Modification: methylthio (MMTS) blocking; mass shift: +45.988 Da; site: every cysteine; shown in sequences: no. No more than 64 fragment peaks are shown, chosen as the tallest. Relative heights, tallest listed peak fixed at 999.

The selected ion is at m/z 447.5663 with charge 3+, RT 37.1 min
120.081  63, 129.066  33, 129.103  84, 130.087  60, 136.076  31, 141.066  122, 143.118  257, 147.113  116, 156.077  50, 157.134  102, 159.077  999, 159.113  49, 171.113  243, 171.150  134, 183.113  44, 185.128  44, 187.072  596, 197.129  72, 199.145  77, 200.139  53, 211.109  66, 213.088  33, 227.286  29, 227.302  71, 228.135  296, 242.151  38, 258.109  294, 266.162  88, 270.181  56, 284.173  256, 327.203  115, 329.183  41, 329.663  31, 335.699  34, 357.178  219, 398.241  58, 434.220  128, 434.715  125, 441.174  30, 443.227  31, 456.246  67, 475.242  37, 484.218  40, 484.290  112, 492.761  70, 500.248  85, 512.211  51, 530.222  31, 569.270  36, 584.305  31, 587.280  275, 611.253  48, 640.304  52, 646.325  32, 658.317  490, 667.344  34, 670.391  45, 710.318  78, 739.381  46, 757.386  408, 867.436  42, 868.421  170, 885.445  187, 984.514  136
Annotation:
* 147.113 = y(1)
* 284.173 = y(2)
* 500.248 = y(4)
* 587.280 = y(5)
* 658.317 = y(6)
* 329.663 = y(6)²⁺
* 757.386 = y(7)
* 885.445 = y(8)
* 443.227 = y(8)²⁺
* 984.514 = y(9)
* 492.761 = y(9)²⁺
* 187.072 = b(2)
* 258.109 = b(3)
* 357.178 = b(4)
* 456.246 = b(5)
* 584.305 = b(6)
* 129.103 = y(1)-H2O
* 130.087 = y(1)-NH3
* 266.162 = y(2)-H2O
* 569.270 = y(5)-H2O
* 640.304 = y(6)-H2O
* 739.381 = y(7)-H2O
* 867.436 = y(8)-H2O
* 868.421 = y(8)-NH3
* 434.220 = y(8)-H2O²⁺
* 434.715 = y(8)-NH3²⁺
* 159.077 = a(2)
* 329.183 = a(4)
* 143.118 = AV-CO internal
* 171.113 = AV internal
* 171.150 = VV-CO internal
* 199.145 = VV internal
* 200.139 = VQ-CO internal
* 228.135 = VQ internal
* 242.151 = AAV internal
* 270.181 = AVV internal
* 327.203 = VVQ internal
* 398.241 = AVVQ internal
* 441.174 = SSEH internal
Leading candidate: DAAVVQVASSEHK [near certain, 99%]
Calculated monoisotopic mass: 1339.6732 Da; Error: +2.9 ppm; Intensity explained: 83%; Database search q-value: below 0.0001; Neutral mass: 1339.677 Da; Order taken from the database: D1-A2, S10-E11

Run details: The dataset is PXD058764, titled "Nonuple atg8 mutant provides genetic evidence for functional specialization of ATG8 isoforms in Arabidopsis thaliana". In terms of species, the sample is from Arabidopsis thaliana. Recorded for this sample: strain: Col-0; material: seedlings, 7-day-old; extract: streptavidin pull-down of biotinylated proteins, on-bead trypsin digest. The digestion used trypsin. Instrument: Orbitrap Exploris 480; fragmentation: HCD.